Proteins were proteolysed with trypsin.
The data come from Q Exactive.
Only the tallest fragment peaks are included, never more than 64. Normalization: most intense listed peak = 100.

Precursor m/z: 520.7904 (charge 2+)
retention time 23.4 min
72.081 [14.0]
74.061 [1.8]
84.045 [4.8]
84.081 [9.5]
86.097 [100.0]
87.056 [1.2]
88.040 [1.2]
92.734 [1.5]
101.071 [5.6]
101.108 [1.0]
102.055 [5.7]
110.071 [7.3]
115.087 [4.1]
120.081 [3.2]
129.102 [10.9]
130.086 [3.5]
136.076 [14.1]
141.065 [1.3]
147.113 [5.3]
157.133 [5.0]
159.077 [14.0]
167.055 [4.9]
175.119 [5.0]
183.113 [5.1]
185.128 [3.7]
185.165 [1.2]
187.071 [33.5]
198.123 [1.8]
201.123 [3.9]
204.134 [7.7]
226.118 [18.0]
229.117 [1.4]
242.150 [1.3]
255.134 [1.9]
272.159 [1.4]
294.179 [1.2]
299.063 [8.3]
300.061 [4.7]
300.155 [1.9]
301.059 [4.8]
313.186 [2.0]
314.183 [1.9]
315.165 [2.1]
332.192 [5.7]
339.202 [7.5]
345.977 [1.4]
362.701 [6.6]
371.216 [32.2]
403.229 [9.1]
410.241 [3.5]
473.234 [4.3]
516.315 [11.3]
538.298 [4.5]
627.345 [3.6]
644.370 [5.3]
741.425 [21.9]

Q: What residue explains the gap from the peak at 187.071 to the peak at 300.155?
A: Difference 113.084, in line with leucine or isoleucine (L/I) (residue mass 113.084).

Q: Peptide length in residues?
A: 10 residues in total.

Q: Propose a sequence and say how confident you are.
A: DALPQLAQGK (confidence 0.99)

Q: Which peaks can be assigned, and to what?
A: y1 (147.113), y2 (204.134), y3 (332.192), y4 (403.229), y5 (516.315), y6 (644.370), y7 (741.425), y7^2 (371.216), b2 (187.071), b3 (300.155), y1-H2O (129.102), y1-NH3 (130.086), y3-H2O (314.183), y3-NH3 (315.165), y6-NH3 (627.345), y7-NH3^2 (362.701), a1 (88.040), a2 (159.077), a3 (272.159), AL-CO internal (157.133), AL internal (185.128), PQ-CO internal (198.123), PQ internal (226.118), QL internal (242.150), QLA internal (313.186), LPQ internal (339.202), ALPQ internal (410.241), PQLAQ internal (538.298), imm. Q-NH3 (84.045), imm. K-NH3 (84.081), imm. L/I (86.097), imm. Q (101.071), imm. K (101.108)

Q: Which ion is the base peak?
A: m/z 86.097 is identified as imm. L/I, representing the immonium ion of leucine or isoleucine.